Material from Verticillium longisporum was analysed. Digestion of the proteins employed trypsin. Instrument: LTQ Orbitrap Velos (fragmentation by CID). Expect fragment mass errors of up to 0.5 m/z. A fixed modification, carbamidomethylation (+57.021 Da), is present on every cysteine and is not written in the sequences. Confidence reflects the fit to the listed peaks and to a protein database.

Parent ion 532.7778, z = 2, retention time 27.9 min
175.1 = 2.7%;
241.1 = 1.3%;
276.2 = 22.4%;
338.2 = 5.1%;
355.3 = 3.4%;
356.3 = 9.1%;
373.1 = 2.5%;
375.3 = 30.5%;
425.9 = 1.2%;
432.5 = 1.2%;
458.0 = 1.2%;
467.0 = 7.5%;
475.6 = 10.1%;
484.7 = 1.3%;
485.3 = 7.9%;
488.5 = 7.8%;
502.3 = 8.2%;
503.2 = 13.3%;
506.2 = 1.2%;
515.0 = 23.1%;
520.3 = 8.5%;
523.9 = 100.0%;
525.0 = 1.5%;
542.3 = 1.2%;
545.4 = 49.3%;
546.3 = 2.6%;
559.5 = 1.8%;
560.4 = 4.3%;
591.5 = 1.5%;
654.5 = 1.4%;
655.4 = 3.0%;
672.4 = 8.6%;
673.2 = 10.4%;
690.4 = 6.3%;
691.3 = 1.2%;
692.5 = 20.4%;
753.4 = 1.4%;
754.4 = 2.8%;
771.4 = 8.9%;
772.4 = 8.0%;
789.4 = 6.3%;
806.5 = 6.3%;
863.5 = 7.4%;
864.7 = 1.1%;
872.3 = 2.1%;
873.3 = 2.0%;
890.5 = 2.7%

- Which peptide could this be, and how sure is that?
  GGSGNFGLVTR, 0.99

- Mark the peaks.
  - y1, 175.1
- y2, 276.2
- b5-H2O, 355.3
- b5-NH3, 356.3
- b5, 373.1
- y3, 375.3
- y4, 488.5
- b6-H2O, 502.3
- b6-NH3, 503.2
- b6, 520.3
- precursor-H2O 2+, 523.9
- y5, 545.4
- y5 isotope, 546.3
- b8-H2O, 672.4
- b8, 690.4
- b8 isotope, 691.3
- y6, 692.5
- b9-H2O, 771.4
- b9, 789.4
- y7, 806.5
- y8, 863.5
- y8 isotope, 864.7
- b10, 890.5

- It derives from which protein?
  FAD-binding PCMH-type domain-containing protein (BN1708_012412, A0A0G4L9E9), residues 1270 to 1280 (shared; other genes: 4).

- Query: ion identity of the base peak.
  The ion observed at m/z 523.9 is precursor-H2O 2+. It represents the whole peptide after loss of water.

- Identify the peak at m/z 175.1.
  m/z 175.1, ion y1, the last residue (R), charge 1+.